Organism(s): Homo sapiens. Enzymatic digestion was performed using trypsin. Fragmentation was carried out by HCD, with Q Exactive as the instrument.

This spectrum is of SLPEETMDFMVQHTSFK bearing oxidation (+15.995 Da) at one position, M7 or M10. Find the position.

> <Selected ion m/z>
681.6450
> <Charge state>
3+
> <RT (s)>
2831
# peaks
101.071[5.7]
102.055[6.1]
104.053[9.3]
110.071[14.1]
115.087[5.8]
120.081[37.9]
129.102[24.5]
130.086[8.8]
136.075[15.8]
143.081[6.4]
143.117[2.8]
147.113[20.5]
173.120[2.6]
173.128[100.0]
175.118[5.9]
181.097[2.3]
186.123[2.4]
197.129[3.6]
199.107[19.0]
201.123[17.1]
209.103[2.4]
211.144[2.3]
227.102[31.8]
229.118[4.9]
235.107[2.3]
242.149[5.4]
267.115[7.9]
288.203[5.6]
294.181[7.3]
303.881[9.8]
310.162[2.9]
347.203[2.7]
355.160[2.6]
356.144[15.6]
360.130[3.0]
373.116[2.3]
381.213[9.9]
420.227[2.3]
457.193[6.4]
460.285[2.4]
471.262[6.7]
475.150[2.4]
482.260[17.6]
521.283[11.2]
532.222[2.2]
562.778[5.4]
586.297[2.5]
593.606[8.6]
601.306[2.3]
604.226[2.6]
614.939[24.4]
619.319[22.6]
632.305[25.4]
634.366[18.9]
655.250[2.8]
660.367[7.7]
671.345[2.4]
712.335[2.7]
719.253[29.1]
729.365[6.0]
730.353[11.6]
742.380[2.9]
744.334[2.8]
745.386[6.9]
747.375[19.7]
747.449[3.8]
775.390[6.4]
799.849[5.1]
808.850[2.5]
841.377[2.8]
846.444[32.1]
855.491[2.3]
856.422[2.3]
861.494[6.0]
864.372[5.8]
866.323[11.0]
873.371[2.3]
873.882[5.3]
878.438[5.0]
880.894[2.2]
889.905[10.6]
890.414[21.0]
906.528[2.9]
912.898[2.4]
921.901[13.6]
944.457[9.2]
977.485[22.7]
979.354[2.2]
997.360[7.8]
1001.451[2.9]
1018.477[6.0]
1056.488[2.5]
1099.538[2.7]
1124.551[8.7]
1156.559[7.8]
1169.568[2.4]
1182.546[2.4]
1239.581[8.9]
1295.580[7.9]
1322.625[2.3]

M7 accounts for y8 at 977.485, y9 at 1124.551 and y10 at 1239.581, which M10 cannot do. The modification lies on M7, hence SLPEETM(ox)DFMVQHTSFK.

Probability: 99%
Explained peaks: 147.113 [y1], 294.181 [y2], 381.213 [y3], 482.260 [y4], 619.319 [y5], 310.162 [y5²⁺], 747.375 [y6], 846.444 [y7], 977.485 [y8], 1124.551 [y9], 562.778 [y9²⁺], 1239.581 [y10], 744.334 [y12²⁺], 808.850 [y13²⁺], 873.371 [y14²⁺], 921.901 [y15²⁺], 614.939 [y15³⁺], 201.123 [b2], 129.102 [y1-H2O], 130.086 [y1-NH3], 601.306 [y5-H2O], 729.365 [y6-H2O], 730.353 [y6-NH3], 712.335 [y12-CH4SO²⁺], 799.849 [y13-H2O²⁺], 841.377 [y14-CH4SO²⁺], 864.372 [y14-H2O²⁺], 889.905 [y15-CH4SO²⁺], 912.898 [y15-H2O²⁺], 173.128 [a2], 199.107 [internal-PE-CO], 211.144 [internal-LP], 227.102 [internal-PE], 235.107 [internal-SF], 356.144 [internal-PEE], 457.193 [internal-PEET], 604.226 [internal-PEETM(ox)], 719.253 [internal-PEETM(ox)D], 101.071 [imm Q], 102.055 [imm E], 104.053 [imm M], 110.071 [imm H], 120.081 [imm F], 890.414 [y15-CH4SO²⁺ M+1]